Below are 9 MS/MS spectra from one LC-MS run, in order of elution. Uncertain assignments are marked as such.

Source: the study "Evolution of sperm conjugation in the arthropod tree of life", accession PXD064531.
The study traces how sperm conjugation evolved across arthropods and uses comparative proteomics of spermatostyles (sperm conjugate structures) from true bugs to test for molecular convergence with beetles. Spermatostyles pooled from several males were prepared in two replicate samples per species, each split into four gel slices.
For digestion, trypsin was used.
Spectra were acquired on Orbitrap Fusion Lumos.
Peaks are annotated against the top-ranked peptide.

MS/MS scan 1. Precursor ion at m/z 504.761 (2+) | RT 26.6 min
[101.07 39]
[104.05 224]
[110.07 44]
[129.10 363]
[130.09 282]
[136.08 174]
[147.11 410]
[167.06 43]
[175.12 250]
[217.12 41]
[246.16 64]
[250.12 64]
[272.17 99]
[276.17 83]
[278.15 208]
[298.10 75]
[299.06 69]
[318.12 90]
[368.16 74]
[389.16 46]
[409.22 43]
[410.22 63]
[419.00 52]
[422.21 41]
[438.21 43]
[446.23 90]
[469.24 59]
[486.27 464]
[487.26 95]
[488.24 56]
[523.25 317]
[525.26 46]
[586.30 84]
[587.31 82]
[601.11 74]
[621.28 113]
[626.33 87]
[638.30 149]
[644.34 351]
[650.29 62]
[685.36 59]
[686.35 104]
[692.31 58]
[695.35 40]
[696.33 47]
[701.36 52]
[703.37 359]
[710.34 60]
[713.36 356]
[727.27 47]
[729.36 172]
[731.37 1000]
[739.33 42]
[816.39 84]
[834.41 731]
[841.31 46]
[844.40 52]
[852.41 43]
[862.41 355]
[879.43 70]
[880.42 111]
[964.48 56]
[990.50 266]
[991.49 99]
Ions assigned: none
Ranked matches: not identified

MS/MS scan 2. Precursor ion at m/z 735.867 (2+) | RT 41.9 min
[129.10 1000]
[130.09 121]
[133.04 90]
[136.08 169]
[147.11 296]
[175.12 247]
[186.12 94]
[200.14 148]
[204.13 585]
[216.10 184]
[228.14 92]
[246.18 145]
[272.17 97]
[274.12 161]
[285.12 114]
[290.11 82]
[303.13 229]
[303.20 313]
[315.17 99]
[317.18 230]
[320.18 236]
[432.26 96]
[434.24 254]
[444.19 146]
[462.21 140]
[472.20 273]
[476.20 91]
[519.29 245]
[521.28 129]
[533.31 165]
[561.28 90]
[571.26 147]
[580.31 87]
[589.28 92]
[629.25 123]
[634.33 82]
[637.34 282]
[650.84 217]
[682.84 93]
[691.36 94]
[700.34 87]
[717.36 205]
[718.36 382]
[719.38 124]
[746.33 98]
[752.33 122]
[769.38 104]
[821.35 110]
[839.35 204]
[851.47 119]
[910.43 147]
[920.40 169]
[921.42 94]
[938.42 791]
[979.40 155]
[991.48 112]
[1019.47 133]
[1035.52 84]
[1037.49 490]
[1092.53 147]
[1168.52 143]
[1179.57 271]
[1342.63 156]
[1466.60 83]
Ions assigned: 129.10: y1-H2O | 130.09: y1-NH3 | 136.08: imm Y | 147.11: y1 | 186.12: y2-H2O | 204.13: y2 | 303.20: y3 | 434.24: y4 | 533.31: y5 | 752.33: b8 | 821.35: b9-H2O | 839.35: b9 | 910.43: a10 | 920.40: b10-H2O | 938.42: b10 | 1019.47: b11-H2O | 1035.52: y11 | 1037.49: b11 | 1092.53: y12 | 1168.52: b12 | 1179.57: y13 | 1342.63: y14
Ranked matches:
* KYSGGGSDSVVMVGK - confident
Formula: C62H103N17O22S; Theoretical neutral mass: 1469.7184 Da; Bonds covered: 11 of 14

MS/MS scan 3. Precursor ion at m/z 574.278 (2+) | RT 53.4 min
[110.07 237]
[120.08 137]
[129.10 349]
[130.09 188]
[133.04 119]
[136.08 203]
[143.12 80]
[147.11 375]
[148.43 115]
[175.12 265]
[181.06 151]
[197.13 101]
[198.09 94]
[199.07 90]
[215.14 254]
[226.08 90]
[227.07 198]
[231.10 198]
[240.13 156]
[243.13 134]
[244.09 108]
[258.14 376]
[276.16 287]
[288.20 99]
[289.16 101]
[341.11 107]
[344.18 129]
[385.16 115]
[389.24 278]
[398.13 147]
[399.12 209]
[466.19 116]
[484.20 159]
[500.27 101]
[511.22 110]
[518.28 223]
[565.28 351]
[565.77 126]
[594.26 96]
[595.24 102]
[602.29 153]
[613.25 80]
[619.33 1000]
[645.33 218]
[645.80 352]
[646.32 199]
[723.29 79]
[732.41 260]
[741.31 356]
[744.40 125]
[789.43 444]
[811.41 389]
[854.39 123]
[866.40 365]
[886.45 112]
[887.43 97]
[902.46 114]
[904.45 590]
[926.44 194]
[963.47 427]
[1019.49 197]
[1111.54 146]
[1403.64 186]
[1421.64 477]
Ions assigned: 133.04: imm C(cam) | 175.12: y1 | 215.14: a2 | 243.13: b2 | 289.16: y2 | 385.16: b3-H2O | 645.33: y5 | 744.40: y6
Ranked matches:
* EIC(cam)VLQDNR selected as M+1 - possible
* NEDALTELDK - unlikely

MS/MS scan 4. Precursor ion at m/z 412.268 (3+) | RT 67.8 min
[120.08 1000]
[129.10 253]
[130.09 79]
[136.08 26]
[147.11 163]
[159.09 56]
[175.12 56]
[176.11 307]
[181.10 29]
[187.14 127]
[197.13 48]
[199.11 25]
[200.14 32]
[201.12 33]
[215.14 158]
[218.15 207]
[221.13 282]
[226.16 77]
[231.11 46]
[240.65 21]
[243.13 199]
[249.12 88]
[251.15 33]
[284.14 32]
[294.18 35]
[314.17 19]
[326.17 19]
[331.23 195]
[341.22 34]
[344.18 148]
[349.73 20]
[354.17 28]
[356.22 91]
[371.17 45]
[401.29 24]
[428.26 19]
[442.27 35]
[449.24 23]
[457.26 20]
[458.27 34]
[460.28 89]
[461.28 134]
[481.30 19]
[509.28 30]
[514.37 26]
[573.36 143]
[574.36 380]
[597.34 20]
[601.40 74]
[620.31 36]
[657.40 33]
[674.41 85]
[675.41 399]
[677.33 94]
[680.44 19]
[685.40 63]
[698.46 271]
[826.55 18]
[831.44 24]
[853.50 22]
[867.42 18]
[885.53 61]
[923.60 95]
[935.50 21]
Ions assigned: 175.12: y1 | 181.10: b2-H2O | 199.11: b2 | 294.18: b3-H2O | 341.22: y6-NH3++ | 349.73: y6++ | 401.29: y3 | 514.37: y4 | 601.40: y5 | 680.44: y6-H2O | 698.46: y6 | 826.55: y7 | 923.60: y8
Ranked matches:
* PTIPKPSIILR - probable
Formula: C58H103N15O14; Theoretical neutral mass: 1233.7809 Da; Bonds covered: 8 of 10

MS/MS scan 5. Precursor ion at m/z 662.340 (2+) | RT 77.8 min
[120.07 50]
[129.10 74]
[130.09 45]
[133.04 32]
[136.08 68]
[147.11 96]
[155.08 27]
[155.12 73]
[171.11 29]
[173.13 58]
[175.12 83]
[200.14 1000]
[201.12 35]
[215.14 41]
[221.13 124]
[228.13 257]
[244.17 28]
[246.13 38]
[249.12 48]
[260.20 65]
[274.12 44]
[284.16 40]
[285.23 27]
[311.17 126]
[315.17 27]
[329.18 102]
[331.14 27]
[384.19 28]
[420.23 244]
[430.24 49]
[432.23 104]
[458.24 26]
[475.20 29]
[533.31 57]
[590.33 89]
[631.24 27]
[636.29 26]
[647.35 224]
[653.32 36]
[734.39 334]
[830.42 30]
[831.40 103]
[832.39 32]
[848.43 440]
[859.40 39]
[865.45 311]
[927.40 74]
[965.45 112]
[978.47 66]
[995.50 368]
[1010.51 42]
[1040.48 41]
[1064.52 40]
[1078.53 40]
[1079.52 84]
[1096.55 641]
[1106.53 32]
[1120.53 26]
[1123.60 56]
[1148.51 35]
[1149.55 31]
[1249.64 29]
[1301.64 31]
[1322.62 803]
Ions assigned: 129.10: y1-H2O | 130.09: y1-NH3 | 133.04: imm C(cam) | 147.11: y1 | 171.11: int. GL | 200.14: a2 | 215.14: int. LT | 221.13: int. TF-CO | 228.13: b2 | 246.13: int. LC(cam)-CO | 249.12: int. TF | 260.20: y2 | 274.12: int. LC(cam) | 311.17: b3-H2O | 315.17: int. SGGL | 329.18: b3 | 331.14: int. GLC(cam) | 420.23: y3 | 458.24: b4-H2O | 533.31: y4 | 590.33: y5 | 647.35: y6 | 734.39: y7 | 830.42: y8-H2O | 831.40: y8-NH3 | 848.43: y8 | 978.47: y9-NH3 | 995.50: y9 | 1078.53: y10-H2O | 1079.52: y10-NH3 | 1096.55: y10
Ranked matches:
* (cam)-GLTFNSGGLC(cam)LK - unlikely
* (cam)-GLTFNSGGLC(cam)IK - unlikely
* (cam)-GITFNSGGLC(cam)LK - unlikely

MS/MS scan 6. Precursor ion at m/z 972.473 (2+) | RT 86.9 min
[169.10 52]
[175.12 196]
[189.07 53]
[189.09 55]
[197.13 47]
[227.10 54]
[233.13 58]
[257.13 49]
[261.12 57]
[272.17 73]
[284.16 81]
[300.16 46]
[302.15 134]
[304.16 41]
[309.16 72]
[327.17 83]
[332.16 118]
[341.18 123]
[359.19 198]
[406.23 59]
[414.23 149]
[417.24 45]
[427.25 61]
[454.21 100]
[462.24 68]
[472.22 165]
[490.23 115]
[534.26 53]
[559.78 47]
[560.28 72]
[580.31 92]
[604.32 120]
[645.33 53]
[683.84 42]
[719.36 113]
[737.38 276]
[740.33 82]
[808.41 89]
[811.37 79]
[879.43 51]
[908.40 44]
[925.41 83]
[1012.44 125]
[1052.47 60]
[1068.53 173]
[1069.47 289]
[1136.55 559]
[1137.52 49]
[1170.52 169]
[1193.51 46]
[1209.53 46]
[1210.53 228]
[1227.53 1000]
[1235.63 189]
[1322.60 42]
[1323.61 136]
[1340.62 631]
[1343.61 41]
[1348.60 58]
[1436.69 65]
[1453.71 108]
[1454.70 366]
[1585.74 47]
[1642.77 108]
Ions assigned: 175.12: y1 | 189.07: int. GM | 189.09: b2 | 284.16: b3-H2O | 302.15: int. IGM | 304.16: y2 | 341.18: b4-H2O | 359.19: b4 | 417.24: y3 | 462.24: a5 | 472.22: b5-H2O | 490.23: b5 | 580.31: y4 | 740.33: y5 | 811.37: y6 | 908.40: y7-NH3 | 925.41: y7 | 1012.44: y8 | 1069.47: y9 | 1170.52: y10 | 1209.53: y11-H2O | 1227.53: y11 | 1322.60: y12-H2O | 1323.61: y12-H2O 13C | 1340.62: y12 | 1436.69: y13-NH3 | 1453.71: y13 | 1454.70: y13 13C
Ranked matches:
* STIGMIIGTGSNAC(cam)YLER selected as M+1 - confident
Formula: C81H135N23O28S2; Theoretical neutral mass: 1941.9288 Da; Bonds covered: 15 of 17

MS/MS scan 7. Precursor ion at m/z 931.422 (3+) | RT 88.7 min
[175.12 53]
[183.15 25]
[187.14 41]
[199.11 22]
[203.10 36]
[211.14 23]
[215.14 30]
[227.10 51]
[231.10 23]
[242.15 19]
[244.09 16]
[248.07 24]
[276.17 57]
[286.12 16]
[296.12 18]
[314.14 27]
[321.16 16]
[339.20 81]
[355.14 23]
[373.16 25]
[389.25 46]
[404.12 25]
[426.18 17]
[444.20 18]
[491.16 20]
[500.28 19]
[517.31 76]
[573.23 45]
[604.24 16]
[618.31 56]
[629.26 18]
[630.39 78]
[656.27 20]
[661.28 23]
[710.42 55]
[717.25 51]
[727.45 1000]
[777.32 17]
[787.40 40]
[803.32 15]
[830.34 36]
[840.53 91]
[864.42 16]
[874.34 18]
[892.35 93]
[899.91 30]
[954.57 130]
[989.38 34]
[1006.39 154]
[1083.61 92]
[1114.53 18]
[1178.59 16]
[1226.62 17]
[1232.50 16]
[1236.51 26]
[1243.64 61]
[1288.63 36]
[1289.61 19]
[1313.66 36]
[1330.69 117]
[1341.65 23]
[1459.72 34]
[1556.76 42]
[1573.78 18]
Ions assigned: none
Ranked matches: no reliable match

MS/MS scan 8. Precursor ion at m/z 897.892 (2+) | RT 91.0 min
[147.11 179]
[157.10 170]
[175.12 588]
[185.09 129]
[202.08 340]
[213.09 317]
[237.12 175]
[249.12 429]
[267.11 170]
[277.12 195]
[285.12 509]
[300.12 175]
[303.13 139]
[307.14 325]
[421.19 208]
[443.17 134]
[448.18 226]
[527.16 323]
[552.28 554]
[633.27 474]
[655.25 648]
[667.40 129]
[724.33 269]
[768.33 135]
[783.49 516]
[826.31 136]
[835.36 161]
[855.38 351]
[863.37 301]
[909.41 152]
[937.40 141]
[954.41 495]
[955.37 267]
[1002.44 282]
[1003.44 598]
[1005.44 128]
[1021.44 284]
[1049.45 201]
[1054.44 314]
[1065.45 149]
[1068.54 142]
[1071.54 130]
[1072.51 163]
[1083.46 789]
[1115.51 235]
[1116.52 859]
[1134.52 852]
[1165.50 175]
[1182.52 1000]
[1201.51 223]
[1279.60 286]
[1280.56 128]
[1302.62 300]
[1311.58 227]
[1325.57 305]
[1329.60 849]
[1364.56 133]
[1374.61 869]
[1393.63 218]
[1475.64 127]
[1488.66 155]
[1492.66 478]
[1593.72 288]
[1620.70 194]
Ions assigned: 202.08: b2 | 285.12: b3-H2O | 303.13: b3 | 307.14: y2 | 421.19: y3 | 448.18: b4-H2O | 655.25: y5 | 768.33: y6 | 937.40: y7-NH3 | 954.41: y7 | 1065.45: y8-H2O | 1083.46: y8 | 1165.50: y9-NH3 | 1182.52: y9 | 1311.58: y10-H2O | 1329.60: y10 | 1374.61: b11 | 1475.64: y11-NH3 | 1488.66: b12 | 1492.66: y11 | 1593.72: y12
Ranked matches:
* NSTYFVEWIPDNC(cam)K with a sodium ion in place of a proton (+21.982 Da) (unlocalised) - probable

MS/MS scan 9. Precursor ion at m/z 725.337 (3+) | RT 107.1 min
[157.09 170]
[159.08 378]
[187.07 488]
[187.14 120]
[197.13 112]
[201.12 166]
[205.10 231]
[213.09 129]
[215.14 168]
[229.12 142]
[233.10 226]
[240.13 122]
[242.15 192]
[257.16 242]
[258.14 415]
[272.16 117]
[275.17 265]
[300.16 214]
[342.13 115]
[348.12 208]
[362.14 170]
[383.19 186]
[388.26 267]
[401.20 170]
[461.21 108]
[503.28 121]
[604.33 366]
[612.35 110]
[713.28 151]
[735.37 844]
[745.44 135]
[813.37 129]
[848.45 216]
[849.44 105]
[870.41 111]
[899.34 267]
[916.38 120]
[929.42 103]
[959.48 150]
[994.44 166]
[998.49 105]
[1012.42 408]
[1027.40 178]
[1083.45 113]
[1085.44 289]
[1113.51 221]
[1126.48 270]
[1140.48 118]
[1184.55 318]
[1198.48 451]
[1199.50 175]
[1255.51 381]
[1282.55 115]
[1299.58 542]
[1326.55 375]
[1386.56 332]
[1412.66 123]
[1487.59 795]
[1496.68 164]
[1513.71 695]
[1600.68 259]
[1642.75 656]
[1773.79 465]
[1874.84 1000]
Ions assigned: 159.08: a2 | 187.07: b2 | 187.14: int. IT-CO | 197.13: int. IT-H2O | 201.12: int. DI-CO | 205.10: int. TM-CO | 215.14: int. IT | 229.12: int. DI | 233.10: int. TM | 242.15: int. QI | 257.16: y2-H2O | 258.14: y2-NH3 | 272.16: a3 | 275.17: y2 | 300.16: b3 | 348.12: int. MTD | 362.14: int. TME | 383.19: b4-H2O | 388.26: y3 | 401.20: b4 | 461.21: int. IMTD | 503.28: y4 | 604.33: y5 | 735.37: y6 | 813.37: y14-NH3++ | 848.45: y7 | 929.42: y16-NH3++ | 959.48: y8-NH3 | 1012.42: b9 | 1198.48: b11 | 1282.55: y11-NH3 | 1299.58: y11 | 1326.55: b12 | 1412.66: y12 | 1496.68: y13-NH3 | 1513.71: y13 | 1642.75: y14 | 1773.79: y15 | 1874.84: y16
Ranked matches:
* DAITMETLDADQIMTDIQK plus a sodium ion in place of a proton (+21.982 Da), site not determined - probable